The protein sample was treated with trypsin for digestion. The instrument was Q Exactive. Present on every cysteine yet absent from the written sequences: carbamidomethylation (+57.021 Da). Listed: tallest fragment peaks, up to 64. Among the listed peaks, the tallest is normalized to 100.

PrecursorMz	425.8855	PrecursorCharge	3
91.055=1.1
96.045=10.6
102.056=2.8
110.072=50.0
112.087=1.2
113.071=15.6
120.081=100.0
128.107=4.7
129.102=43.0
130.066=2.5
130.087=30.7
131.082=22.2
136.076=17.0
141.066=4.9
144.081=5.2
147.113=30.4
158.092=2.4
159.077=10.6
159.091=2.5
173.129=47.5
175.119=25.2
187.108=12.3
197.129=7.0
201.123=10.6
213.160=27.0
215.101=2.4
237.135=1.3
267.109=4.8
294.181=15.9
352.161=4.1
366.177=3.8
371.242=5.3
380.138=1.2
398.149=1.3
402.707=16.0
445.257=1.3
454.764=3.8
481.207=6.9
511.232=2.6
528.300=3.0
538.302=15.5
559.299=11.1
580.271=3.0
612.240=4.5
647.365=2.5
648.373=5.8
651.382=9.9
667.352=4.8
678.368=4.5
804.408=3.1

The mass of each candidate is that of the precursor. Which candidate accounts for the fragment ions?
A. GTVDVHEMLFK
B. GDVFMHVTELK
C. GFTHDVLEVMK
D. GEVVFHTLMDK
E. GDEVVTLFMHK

A, sequence GTVDVHEMLFK.

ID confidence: 0.99
Interpreted peaks:
| m/z | ion |
|---|---|
| 120.081 | imm. F |
| 110.072 | imm. H |
| 173.129 | int. TV-28 |
| 129.102 | y1-18 |
| 130.087 | y1-17 |
| 147.113 | y1 |
| 131.082 | a2 |
| 402.707 | y6(2+) |
| 294.181 | y2 |
| 538.302 | y4 |
| 201.123 | int. TV |
| 159.077 | b2 |
| 481.207 | int. DVHE |
| 141.066 | b2-18 |
| 267.109 | int. HE |
| 667.352 | y5 |
| 352.161 | int. DVH |
| 366.177 | int. VHE |
| 804.408 | y6 |
| 102.056 | imm. E |
| 511.232 | int. HEML |
| 398.149 | int. HEM |
| 237.135 | int. VH |
| 380.138 | int. HEM-18 |